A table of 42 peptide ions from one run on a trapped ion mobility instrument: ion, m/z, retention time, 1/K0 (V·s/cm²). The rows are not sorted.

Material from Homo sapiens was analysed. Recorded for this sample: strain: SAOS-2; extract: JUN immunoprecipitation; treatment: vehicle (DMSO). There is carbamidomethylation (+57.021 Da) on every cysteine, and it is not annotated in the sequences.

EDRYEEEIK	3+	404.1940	15.0	0.707
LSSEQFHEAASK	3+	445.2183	14.8	0.714
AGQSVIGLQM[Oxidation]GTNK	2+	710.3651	25.3	0.914
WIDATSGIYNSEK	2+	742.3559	44.5	0.949
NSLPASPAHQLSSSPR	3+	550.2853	22.4	0.761
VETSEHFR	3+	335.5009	11.0	0.663
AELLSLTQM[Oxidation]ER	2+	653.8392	42.6	0.915
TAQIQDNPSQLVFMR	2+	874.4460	62.1	1.049
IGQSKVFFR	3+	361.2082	23.7	0.665
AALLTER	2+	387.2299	18.0	0.730
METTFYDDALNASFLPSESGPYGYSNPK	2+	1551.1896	79.6	1.358
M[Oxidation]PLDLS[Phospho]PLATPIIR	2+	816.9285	81.9	1.050
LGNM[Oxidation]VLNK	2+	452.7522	15.6	0.749
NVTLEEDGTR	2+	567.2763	18.2	0.811
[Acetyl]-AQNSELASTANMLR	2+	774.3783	50.3	0.971
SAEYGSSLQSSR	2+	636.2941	15.3	0.873
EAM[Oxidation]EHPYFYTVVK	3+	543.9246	37.9	0.832
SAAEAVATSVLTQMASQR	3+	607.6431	73.6	0.836
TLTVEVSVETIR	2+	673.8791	55.3	0.909
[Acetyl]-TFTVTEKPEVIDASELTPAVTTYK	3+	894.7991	76.3	1.084
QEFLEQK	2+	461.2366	21.0	0.772
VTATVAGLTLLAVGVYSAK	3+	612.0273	83.2	0.927
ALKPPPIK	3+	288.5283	17.1	0.647
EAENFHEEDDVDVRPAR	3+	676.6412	23.7	0.871
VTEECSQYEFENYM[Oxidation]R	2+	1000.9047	36.1	1.063
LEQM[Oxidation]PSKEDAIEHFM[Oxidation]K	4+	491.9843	23.7	0.758
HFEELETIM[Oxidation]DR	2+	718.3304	33.7	0.951
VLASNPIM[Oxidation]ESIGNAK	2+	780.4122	41.5	0.991
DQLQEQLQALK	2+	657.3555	49.7	0.916
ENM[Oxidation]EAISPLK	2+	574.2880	25.0	0.836
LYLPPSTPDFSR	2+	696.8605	56.6	0.921
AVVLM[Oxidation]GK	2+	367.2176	12.7	0.696
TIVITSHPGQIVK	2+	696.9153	30.0	0.962
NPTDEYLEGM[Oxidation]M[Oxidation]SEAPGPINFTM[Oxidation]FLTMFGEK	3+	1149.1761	90.5	1.056
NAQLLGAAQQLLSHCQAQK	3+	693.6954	61.5	0.893
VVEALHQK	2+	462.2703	7.9	0.782
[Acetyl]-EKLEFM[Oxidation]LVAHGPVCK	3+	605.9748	51.0	0.845
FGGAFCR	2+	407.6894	20.9	0.718
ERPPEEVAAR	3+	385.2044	12.6	0.677
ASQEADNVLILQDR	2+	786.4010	44.9	0.982
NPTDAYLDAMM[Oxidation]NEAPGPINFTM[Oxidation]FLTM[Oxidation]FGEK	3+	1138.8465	90.2	1.071
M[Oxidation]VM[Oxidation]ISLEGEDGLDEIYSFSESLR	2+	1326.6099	84.7	1.285